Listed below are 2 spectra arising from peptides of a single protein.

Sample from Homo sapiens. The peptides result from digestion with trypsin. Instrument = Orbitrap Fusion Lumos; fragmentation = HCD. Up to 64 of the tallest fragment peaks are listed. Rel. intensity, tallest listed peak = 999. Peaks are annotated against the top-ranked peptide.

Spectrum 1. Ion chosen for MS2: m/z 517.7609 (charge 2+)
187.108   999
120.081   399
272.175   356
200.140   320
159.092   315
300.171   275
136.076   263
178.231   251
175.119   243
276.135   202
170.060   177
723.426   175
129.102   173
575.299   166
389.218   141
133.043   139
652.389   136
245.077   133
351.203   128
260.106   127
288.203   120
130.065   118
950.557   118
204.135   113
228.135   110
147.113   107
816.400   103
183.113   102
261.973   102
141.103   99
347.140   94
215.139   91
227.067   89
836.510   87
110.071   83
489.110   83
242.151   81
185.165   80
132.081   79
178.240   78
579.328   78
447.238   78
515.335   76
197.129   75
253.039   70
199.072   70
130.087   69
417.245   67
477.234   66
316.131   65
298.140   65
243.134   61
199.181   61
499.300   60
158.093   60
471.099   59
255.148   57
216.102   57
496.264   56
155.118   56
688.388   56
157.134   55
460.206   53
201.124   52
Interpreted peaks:
mz,ion
187.11,y2
120.08,imm. F
272.18,a2
159.09,imm. W
300.17,b2
575.30,b4
389.22,internal IFQ
133.04,imm. C(cam)
347.14,y3
447.24,b3
688.39,b5
Assignment: WIFQIC[Carbamidomethyl]PA
Conf.: 0.95

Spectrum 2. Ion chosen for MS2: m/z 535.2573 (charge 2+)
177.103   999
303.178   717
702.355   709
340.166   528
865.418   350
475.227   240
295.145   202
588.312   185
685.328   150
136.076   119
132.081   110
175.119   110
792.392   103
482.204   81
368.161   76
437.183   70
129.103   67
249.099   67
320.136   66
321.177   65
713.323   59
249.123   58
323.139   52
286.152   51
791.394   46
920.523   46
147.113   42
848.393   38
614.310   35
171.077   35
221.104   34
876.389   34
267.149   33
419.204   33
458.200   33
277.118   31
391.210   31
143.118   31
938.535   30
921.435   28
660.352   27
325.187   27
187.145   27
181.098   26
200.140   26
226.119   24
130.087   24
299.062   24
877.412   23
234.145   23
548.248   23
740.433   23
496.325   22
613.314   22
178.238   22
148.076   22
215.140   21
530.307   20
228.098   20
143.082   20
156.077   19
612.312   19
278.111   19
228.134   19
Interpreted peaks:
mz,ion
177.10,a1
303.18,y2
702.36,y6
340.17,a2
865.42,y7
475.23,y4
588.31,y5
685.33,y6-NH3
136.08,imm. Y
175.12,y1
482.20,b3
368.16,b2
286.15,y2-NH3
848.39,y7-NH3
458.20,y4-NH3
200.14,internal NI-CO
228.13,internal NI
Assignment: [Carbamidomethyl]-FYNIGDQR
Conf.: 0.90

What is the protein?
Target of Nesh-SH3 (ABI3BP, Q7Z7G0).

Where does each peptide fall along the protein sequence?
WIFQICPA (169-176), FYNIGDQR (992-999).

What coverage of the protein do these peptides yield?
1% of the sequence (16 out of 1068 residues).